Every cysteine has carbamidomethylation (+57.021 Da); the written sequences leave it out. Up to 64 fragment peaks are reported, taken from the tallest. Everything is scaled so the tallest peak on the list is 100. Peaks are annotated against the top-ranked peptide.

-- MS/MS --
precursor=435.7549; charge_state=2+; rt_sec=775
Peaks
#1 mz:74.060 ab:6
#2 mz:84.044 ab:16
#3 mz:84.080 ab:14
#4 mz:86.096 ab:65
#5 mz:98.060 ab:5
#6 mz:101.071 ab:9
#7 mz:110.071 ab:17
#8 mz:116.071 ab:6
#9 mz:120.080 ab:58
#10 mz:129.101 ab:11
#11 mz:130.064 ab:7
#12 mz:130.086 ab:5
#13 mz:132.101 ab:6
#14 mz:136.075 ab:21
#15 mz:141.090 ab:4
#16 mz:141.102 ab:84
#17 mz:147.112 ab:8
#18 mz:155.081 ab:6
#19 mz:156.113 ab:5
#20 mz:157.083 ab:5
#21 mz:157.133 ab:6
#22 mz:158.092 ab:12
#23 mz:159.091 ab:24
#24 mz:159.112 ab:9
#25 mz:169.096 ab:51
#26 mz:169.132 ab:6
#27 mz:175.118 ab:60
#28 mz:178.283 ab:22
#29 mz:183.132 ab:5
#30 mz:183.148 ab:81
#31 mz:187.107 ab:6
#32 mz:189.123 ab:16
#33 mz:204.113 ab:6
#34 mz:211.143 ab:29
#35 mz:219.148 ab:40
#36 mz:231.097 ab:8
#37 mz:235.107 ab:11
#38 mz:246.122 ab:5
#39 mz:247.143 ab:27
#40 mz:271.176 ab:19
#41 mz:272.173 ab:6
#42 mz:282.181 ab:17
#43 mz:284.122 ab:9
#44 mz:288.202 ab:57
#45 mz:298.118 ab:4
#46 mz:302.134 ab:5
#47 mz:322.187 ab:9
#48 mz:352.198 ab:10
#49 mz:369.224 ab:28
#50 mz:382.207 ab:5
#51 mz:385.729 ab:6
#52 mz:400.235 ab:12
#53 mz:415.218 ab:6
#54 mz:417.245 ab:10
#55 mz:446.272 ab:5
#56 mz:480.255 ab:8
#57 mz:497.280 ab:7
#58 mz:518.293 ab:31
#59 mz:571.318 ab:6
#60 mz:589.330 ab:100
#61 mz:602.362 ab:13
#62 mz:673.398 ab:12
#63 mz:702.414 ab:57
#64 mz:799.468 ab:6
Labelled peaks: T immonium = 74.060, E-H2O immonium = 84.044, L/I immonium = 86.096, a2 = 141.102, y1-NH3 = 158.092, b2 = 169.096, y1 = 175.118, PL-CO internal = 183.148, PL internal = 211.143, TE internal = 231.097, y2-NH3 = 271.176, b3 = 282.181, ATE-H2O internal = 284.122, y2 = 288.202, ATE internal = 302.134, y7^2 = 400.235, LATE internal = 415.218, y3 = 417.245, y4 = 518.293, y5-H2O = 571.318, y5 = 589.330, y6 = 702.414, y7 = 799.468
Sequence: APLATELR
Confidence: 99%
Mods: none
Formula: C38H67N11O12
Theoretical neutral mass: 869.4971 Da
Precursor error: -2.1 ppm
Explained intensity: 61%
Cleavages seen: 7 of 7
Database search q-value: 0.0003
Protein match: C-X-C motif chemokine 2 (CXCL2, P19875)
Location: 35-42
Taxon: Homo sapiens
Observed mass: 869.495 Da
Residues whose order the peaks leave open: none

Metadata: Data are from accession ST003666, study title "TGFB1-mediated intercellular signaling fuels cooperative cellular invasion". Biological source: Homo sapiens. Sample conditions: material: conditioned medium; strain: follower subpopulation. Protease for the digest: trypsin. The peptide ions were fragmented by HCD; the mass spectrometer was Thermo Orbitrap Fusion Lumos Tribrid.